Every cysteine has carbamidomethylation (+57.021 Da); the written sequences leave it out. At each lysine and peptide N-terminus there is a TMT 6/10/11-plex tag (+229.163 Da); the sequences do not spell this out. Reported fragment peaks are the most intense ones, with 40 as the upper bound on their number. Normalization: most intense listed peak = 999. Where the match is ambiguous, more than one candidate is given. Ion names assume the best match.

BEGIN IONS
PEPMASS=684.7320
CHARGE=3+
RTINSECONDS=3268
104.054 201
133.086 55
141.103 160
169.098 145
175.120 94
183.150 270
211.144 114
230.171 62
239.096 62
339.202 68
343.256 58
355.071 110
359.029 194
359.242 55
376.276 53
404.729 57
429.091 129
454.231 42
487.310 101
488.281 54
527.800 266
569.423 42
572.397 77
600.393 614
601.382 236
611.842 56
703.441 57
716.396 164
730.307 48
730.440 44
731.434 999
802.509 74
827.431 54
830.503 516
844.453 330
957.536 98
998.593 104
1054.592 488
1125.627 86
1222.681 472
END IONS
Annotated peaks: 175.120 is y1 | 359.242 is y3 | 488.281 is y4 | 716.396 is y6 | 844.453 is y7 | 957.536 is y8 | 1054.592 is y9 | 527.800 is y9^2+ | 1125.627 is y10 | 1222.681 is y11 | 611.842 is y11^2+ | 343.256 is b1 | 487.310 is b3 | 600.393 is b4 | 731.434 is b5 | 830.503 is b6 | 998.593 is b8 | 827.431 is y7-NH3 | 572.397 is a4 | 703.441 is a5 | 802.509 is a6 | 141.103 is PA-CO internal | 169.098 is PA internal | 183.150 is PI-CO internal | 211.144 is PI internal | 339.202 is PIQ internal | 454.231 is PIQD internal | 104.054 is imm. M | 230.171 is whole tag
Best hit: LSGIMVPAPIQDLEALR
Probability correct: 99%
Competing matches: none found
Modified residues: only the fixed ones; Chemical formula: C89[13C]4H159N22[15N]O26S; Precursor mass error: +4.4 ppm; Cleavages seen: 13 of 16; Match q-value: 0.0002; Protein: Ataxin-10 (Atxn10, Q9ER24); Location: 11-27; Species: Rattus norvegicus

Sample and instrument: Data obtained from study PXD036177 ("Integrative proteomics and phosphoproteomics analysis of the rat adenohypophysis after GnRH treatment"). Sample organism: Rattus norvegicus. Conditions of this sample: material: adenohypophysis; multiplexed conditions: negative control and GnRH (gonadorelin) treated. Proteins were cut into peptides with trypsin. Fragment spectra were generated by HCD and measured on Q Exactive HF.